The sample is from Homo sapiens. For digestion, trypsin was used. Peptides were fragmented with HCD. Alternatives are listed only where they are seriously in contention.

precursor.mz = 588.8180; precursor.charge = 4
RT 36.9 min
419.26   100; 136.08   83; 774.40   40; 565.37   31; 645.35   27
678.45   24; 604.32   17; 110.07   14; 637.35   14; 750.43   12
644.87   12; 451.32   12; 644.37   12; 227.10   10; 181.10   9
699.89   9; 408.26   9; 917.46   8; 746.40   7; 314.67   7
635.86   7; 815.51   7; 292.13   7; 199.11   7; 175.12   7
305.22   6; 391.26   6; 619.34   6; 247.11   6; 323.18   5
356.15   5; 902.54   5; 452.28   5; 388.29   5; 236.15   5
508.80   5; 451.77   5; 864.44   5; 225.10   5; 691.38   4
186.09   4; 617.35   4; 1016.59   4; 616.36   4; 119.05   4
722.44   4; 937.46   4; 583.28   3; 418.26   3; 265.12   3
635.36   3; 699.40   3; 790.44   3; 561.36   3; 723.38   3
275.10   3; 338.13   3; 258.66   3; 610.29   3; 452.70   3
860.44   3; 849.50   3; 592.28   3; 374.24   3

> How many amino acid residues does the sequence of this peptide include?
Length: 15 residues.

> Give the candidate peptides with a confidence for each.
1. [TMTpro]-NPEEYQGTLNSHLNK[TMTpro] (99%)

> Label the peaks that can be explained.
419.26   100 [b1]; 136.08   83 [immonium Y]; 774.40   40 [b4]; 565.37   31 [y2]; 645.35   27 [b3]
678.45   24 [y3]; 604.32   17 [unassigned]; 110.07   14 [immonium H]; 637.35   14 [unassigned]; 750.43   12 [unassigned]
644.87   12 [y9^2+ iso1]; 451.32   12 [y1]; 644.37   12 [y9^2+]; 227.10   10 [int PE]; 181.10   9 [unassigned]
699.89   9 [y10-NH3^2+]; 408.26   9 [y4^2+]; 917.46   8 [unassigned]; 746.40   7 [a4]; 314.67   7 [unassigned]
635.86   7 [y9-NH3^2+]; 815.51   7 [y4]; 292.13   7 [int YQ]; 199.11   7 [int PE-CO]; 175.12   7 [unassigned]
305.22   6 [cleaved tag]; 391.26   6 [a1]; 619.34   6 [unassigned]; 247.11   6 [unassigned]; 323.18   5 [unassigned]
356.15   5 [int PEE]; 902.54   5 [y5]; 452.28   5 [unassigned]; 388.29   5 [unassigned]; 236.15   5 [unassigned]
508.80   5 [y6^2+]; 451.77   5 [y5^2+]; 864.44   5 [unassigned]; 225.10   5 [int SH]; 691.38   4 [unassigned]
186.09   4 [int QG]; 617.35   4 [unassigned]; 1016.59   4 [y6]; 616.36   4 [unassigned]; 119.05   4 [unassigned]
722.44   4 [unassigned]; 937.46   4 [b5]; 583.28   3 [unassigned]; 418.26   3 [unassigned]; 265.12   3 [unassigned]
635.36   3 [y9-H2O^2+]; 699.40   3 [y10-H2O^2+]; 790.44   3 [unassigned]; 561.36   3 [unassigned]; 723.38   3 [unassigned]
275.10   3 [unassigned]; 338.13   3 [int PEE-H2O]; 258.66   3 [unassigned]; 610.29   3 [unassigned]; 452.70   3 [unassigned]
860.44   3 [unassigned]; 849.50   3 [unassigned]; 592.28   3 [unassigned]; 374.24   3 [unassigned]

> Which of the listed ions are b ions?
b1, b3, b4 and b5.

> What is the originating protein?
Inhibitor of Bruton tyrosine kinase (IBTK, Q9P2D0), residues 656 to 670.

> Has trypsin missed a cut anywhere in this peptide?
None were missed.

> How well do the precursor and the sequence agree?
Using the theoretical m/z of 588.8164, one obtains an error of +2.6 ppm.